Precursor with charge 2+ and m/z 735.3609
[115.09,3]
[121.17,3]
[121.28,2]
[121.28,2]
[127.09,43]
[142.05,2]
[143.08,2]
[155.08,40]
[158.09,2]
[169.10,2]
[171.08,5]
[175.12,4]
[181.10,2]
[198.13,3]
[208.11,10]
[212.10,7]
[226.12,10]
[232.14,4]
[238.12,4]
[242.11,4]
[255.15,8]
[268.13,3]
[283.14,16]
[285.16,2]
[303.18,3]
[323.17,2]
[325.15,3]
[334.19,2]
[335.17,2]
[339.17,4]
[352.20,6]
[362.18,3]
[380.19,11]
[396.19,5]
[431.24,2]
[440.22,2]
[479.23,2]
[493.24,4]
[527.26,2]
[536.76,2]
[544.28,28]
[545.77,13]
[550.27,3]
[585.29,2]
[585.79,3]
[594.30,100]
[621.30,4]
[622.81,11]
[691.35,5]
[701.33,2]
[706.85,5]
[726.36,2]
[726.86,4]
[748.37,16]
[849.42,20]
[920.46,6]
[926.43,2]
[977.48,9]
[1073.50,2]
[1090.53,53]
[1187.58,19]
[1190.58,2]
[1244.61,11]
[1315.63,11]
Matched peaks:
mz,ion
175.12,y1 +R
232.14,y2 +G
303.18,y3 +A
431.24,y5 +GA
544.28,y6 +P[Oxidation]
691.35,y7 +F
748.37,y8 +G
849.42,y9 +T
920.46,y10 +A
977.48,y11 +G
1090.53,y12 +P[Oxidation]
545.77,y12 2+
1187.58,y13 +P
594.30,y13 2+
1244.61,y14 +G
622.81,y14 2+
1315.63,y15 +A
706.85,y16 2+ +P
155.08,b2 +GP
226.12,b3 +A
283.14,b4 +G
380.19,b5 +P
493.24,b6 +P[Oxidation]
550.27,b7 +G
621.30,b8 +A
926.43,b11 +TGF
158.09,y1-NH3
527.26,y6-NH3
1073.50,y12-NH3
536.76,y12-H2O 2+
585.29,y13-H2O 2+
208.11,b3-H2O
362.18,b5-H2O
127.09,a2
198.13,a3
255.15,a4
352.20,a5
726.36,precursor-H2O 2+
726.86,precursor-NH3 2+
115.09,int(AA-CO)
143.08,int(AA)
169.10,int(PA)
171.08,int(P[Oxidation]G)
242.11,int(P[Oxidation]GA)
268.13,int(GPP[Oxidation])
323.17,int(PAGP)
325.15,int(GPP[Oxidation]G)
339.17,int(AGPP[Oxidation])
440.22,int(PP[Oxidation]GAT)
585.79,y13-H2O 2+ M+1
Top hit: GPAGPP[Oxidation]GATGFP[Oxidation]GAAGR - 0.75; else something else - 0.25
Precursor neutral mass: 1468.707 Da

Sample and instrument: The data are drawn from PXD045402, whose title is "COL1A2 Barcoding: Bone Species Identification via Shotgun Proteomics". The study develops a collagen (COL1A2) protein barcoding method that identifies the species of fragmentary bones by shotgun proteomics and sequence database searches. Bone samples from 30 vertebrate species, from mammals to fish, were analysed. Conditions of this sample: material: bone; organism: Xiphias gladius (swordfish); extract: EDTA-decalcified, heat-gelatinized collagen, trypsin digest. Proteolysis was carried out with trypsin. These are HCD spectra acquired on Q Exactive.